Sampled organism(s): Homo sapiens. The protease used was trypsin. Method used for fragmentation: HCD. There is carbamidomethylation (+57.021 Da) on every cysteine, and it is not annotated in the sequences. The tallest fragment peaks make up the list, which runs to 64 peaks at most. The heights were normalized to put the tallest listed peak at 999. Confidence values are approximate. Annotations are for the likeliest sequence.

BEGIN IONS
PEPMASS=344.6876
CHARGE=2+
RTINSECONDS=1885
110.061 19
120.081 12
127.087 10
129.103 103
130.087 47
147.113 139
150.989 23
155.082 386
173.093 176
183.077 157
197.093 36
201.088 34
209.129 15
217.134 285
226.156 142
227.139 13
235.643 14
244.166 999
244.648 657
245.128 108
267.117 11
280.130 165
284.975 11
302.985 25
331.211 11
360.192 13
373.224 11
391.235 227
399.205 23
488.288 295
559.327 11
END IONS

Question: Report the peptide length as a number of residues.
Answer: It has 6 residues.

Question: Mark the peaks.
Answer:
immonium F: 120.081
y(1)-H2O: 129.103
y(1)-NH3: 130.087
y(1): 147.113
a(2): 173.093
b(2)-H2O: 183.077
b(2): 201.088
PF-CO internal: 217.134
y(2)-H2O: 226.156
y(2)-NH3: 227.139
y(2): 244.166
y(4)^2: 244.648
PF internal: 245.128
b(3)-H2O: 280.130
y(3)-H2O: 373.224
y(3): 391.235
y(4): 488.288
y(5): 559.327

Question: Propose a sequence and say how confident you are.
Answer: EAPFPK
How sure: very high
Lower-ranked matches: -

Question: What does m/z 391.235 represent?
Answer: The peak at m/z 391.235 is the ion y(3), which here means the last 3 residues (FPK), charge 1+.